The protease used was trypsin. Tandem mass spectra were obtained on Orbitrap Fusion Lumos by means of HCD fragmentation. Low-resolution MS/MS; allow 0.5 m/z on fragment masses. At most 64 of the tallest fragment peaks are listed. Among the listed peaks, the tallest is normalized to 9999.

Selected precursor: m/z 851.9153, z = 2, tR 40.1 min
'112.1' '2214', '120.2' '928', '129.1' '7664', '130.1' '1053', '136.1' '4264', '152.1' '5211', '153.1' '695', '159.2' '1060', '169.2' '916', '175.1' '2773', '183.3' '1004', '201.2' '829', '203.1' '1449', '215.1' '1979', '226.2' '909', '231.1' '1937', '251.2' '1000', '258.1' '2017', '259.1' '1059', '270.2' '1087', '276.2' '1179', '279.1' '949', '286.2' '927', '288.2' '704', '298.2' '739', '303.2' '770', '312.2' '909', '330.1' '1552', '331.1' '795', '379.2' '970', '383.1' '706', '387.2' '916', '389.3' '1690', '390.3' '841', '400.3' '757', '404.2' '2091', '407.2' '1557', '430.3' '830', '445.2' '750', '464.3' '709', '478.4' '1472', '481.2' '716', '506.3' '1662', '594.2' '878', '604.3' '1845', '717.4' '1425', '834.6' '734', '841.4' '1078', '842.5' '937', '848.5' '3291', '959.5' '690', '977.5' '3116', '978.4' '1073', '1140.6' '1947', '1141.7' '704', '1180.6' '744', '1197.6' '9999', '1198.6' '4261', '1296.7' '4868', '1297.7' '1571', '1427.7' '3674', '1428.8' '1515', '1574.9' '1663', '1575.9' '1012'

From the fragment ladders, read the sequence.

From precursor m/z 851.9153 and charge 2+, the neutral mass comes to 1701.816 Da.

With water plus a proton (19.018) as the starting point, the y ladder from the C-terminus reads:
y1 175.1: +156.1 = R
y2 303.2: +128.1 = K/Q
y3 404.2: +101.0 = T
y5 604.3: +200.1 = a gap consistent with A + E, or L/I + S, or T + V
y6 717.4: +113.1 = L/I
y7 848.5: +131.1 = M
y8 977.5: +129.0 = E
y9 1140.6: +163.1 = Y
y10 1197.6: +57.0 = G
y11 1296.7: +99.1 = V
y12 1427.7: +131.0 = M
y13 1574.9: +147.2 = F
Going from the last y ion to the whole peptide (MH+): 127.9 = K/Q

Series: b; read from: N-terminus; start: a proton (1.007):
b2 276.2: +275.2 = a gap consistent with C(+57.02) + D, or F + K/Q, or K/Q + M(+15.99)
b3 407.2: +131.0 = M
b4 506.3: +99.1 = V

Sequence with mass gaps: (K/Q)FMVGYEML{200.1}T(K/Q)R. L is written for L/I.

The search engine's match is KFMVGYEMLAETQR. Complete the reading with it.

200.1: AE, 200.080 by calculation
Its calculated mass is 1701.822 Da, and the precursor gives 1701.816.

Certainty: firm, 99%
Fragment annotation:
  175.1 y1
  303.2 y2
  404.2 y3
  604.3 y5
  717.4 y6
  848.5 y7
  977.5 y8
  1140.6 y9
  1197.6 y10
  1296.7 y11
  1427.7 y12
  1574.9 y13
  276.2 b2
  407.2 b3
  506.3 b4
  286.2 y2-NH3
  387.2 y3-NH3
  959.5 y8-H2O
  1180.6 y10-NH3
  258.1 b2-H2O
  389.3 b3-H2O
  379.2 a3
  478.4 a4
  120.2 immonium F
  136.1 immonium Y
  978.4 y8 M+1
  1141.7 y9 M+1
  1198.6 y10 M+1
  1297.7 y11 M+1
  1428.8 y12 M+1
  1575.9 y13 M+1